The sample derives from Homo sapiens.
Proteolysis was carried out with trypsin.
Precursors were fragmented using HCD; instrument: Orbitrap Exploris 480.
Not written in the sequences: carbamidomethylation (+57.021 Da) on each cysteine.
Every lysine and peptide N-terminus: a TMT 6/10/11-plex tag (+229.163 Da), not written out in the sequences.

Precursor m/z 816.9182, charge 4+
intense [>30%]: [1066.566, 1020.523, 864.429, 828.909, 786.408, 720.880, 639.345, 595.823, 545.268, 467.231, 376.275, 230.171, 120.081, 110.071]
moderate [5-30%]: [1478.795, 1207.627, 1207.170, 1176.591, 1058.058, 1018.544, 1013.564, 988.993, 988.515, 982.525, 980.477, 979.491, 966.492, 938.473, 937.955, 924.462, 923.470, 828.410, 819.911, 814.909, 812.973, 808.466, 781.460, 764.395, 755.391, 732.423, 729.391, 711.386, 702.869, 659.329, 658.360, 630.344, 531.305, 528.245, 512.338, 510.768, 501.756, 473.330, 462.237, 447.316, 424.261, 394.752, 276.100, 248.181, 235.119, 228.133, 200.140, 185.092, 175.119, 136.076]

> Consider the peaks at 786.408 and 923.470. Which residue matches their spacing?
The gap amounts to 137.062; the matching residue is histidine (H) at residue mass 137.059.

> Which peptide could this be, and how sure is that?
1) KMEVDESYSEAFTLGVPHGAIPGSER (confidence 99%)

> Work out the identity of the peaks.
110.07  immonium H
120.08  immonium F
136.08  immonium Y
175.12  y1
230.17  cleaved tag
235.12  int. PH
424.26  b3^2
462.24  y9^2
501.76  y10-18^2
510.77  y10^2
528.25  y5-17
531.31  b5^2
545.27  y5
595.82  b6^2
630.34  b7-18^2
639.35  b7^2
658.36  y6
711.39  y7-18
720.88  b8^2
729.39  y7
755.39  b9-18^2
764.40  b9^2
786.41  y8
819.91  b10-18^2
828.91  b10^2
864.43  b11^2
923.47  y9
937.96  b12^2
979.49  b13-18^2
1020.52  y10
1176.59  y12

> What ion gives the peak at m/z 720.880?
It is b8^2 at m/z 720.880: the first 8 residues (KMEVDESY), charge 2+.

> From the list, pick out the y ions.
y1, y5, y6, y7, y8, y9, y10 and y12.